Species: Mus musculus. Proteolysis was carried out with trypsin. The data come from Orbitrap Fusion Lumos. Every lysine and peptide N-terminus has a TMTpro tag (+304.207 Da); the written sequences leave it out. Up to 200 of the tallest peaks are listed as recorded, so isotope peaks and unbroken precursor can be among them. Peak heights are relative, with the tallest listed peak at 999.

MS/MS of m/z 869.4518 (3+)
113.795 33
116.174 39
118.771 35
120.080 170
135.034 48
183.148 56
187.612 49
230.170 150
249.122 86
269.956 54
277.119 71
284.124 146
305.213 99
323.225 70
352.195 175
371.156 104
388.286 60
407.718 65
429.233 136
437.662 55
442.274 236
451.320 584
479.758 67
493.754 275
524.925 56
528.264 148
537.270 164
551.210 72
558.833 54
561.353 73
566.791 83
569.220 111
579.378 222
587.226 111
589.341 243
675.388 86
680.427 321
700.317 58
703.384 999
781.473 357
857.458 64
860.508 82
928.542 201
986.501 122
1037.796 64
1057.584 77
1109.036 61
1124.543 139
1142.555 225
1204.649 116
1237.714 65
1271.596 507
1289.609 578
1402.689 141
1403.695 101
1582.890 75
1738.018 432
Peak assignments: imm(F) = 120.080 | FT internal = 249.122 | FE internal = 277.119 | PGE internal = 284.124 | tag ion = 305.213 | b3^2 = 352.195 | PGES internal = 371.156 | b5^2 = 429.233 | b1 = 442.274 | y1 = 451.320 | b6^2 = 493.754 | b7-H2O^2 = 528.264 | b7^2 = 537.270 | y2 = 579.378 | PGESSE internal = 587.226 | b2 = 589.341 | a3 = 675.388 | y3 = 680.427 | b3 = 703.384 | y4 = 781.473 | b5 = 857.458 | y5 = 928.542 | b6 = 986.501 | y6 = 1057.584 | b8-H2O = 1142.555 | y7 = 1204.649 | b9-H2O = 1271.596 | b9 = 1289.609 | b10 = 1402.689 | b10 M+1 = 1403.695
Top hit: HFNPGESSEIFEFTTQK - 99%
Mods: only the fixed ones; Monoisotopic mass: 2605.3310 Da; Precursor mass error: +1.0 ppm; Backbone bonds with an ion: 14 of 16; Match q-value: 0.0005; Source protein: Voltage-dependent calcium channel gamma-1 subunit (Cacng1, O70578); Taxon: Mus musculus; Measured neutral mass: 2605.334 Da; Residues whose order the peaks leave open: P4-G5, S8-E9